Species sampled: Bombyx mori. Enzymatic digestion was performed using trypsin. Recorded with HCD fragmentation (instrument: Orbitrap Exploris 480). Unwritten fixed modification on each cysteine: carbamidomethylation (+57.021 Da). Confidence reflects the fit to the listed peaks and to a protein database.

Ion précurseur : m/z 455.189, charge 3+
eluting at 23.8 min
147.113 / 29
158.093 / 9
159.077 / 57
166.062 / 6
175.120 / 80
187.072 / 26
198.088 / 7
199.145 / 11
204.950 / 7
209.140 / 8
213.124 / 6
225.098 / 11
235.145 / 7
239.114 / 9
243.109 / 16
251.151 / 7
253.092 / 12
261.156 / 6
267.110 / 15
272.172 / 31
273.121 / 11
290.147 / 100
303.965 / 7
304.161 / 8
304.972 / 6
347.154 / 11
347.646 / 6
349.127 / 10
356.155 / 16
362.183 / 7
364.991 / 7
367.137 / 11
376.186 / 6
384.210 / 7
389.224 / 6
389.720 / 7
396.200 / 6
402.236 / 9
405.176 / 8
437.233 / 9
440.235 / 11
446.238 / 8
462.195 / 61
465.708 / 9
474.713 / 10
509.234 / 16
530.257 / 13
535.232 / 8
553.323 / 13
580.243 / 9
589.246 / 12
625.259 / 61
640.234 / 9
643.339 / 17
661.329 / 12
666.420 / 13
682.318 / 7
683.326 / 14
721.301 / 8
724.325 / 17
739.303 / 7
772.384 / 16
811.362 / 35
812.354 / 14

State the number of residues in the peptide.
Residues: 12.

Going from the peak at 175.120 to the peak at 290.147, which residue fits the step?
Delta = 115.027; match: aspartate (D) (residue mass 115.027).

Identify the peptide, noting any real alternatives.
GENDHSVYGDDR
Confidence: high, 99%

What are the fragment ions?
158.093 y1-NH3, 159.077 a2, 175.120 y1, 187.072 b2, 225.098 internal-HS, 253.092 internal-DH, 273.121 a3, 290.147 y2, 367.137 internal-NDH, 405.176 y3, 462.195 y4, 465.708 y8-H2O^2, 474.713 y8^2, 580.243 y10-H2O^2, 589.246 y10^2, 625.259 y5, 640.234 b6, 724.325 y6, 739.303 b7, 811.362 y7

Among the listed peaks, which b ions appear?
b2, b6 and b7.

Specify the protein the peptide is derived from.
30K protein 8 (100146102, H9J4M4), residues 183 to 194; it is shared, with other genes numbering 1.